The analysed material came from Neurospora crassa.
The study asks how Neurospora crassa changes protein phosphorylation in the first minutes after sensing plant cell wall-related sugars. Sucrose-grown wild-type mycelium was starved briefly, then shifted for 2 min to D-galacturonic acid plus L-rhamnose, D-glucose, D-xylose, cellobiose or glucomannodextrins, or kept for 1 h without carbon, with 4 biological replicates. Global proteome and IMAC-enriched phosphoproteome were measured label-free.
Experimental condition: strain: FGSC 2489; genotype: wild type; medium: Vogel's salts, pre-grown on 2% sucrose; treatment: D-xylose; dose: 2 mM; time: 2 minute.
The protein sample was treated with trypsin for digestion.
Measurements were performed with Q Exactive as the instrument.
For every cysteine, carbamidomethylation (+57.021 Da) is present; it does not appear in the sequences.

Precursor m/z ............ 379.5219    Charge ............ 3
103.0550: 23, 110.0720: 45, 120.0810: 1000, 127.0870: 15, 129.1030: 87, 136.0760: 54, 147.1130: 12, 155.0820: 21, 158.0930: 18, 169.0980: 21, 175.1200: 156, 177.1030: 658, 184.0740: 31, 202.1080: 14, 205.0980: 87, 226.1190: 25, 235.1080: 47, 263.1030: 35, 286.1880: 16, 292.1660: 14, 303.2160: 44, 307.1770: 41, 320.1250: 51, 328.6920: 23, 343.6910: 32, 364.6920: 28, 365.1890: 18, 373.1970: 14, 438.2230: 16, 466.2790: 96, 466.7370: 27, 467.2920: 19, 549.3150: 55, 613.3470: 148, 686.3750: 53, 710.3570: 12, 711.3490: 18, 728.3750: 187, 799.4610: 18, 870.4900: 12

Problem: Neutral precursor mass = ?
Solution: In daltons, 1135.544, from (m/z − 1.00728) × 3.

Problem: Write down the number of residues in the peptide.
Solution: A total of 9 residues.

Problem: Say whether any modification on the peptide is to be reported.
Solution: Negative.

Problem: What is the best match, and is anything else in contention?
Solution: GFGFDFYKR
P(correct): 0.99

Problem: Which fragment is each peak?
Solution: 120.0810 is imm. F, 136.0760 is imm. Y, 158.0930 is y1-NH3, 175.1200 is y1, 177.1030 is a2, 205.0980 is b2, 235.1080 is FD-CO internal, 263.1030 is FD internal, 286.1880 is y2-NH3, 292.1660 is YK internal, 303.2160 is y2, 307.1770 is y4 2+, 320.1250 is GFD internal, 364.6920 is y5 2+, 438.2230 is y6 2+, 466.2790 is y3, 466.7370 is y7 2+, 613.3470 is y4, 710.3570 is y5-H2O, 711.3490 is y5-NH3, 728.3750 is y5

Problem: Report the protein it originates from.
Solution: non-specific serine/threonine protein kinase (stk-31, Q7S6A6), residues 497 to 505.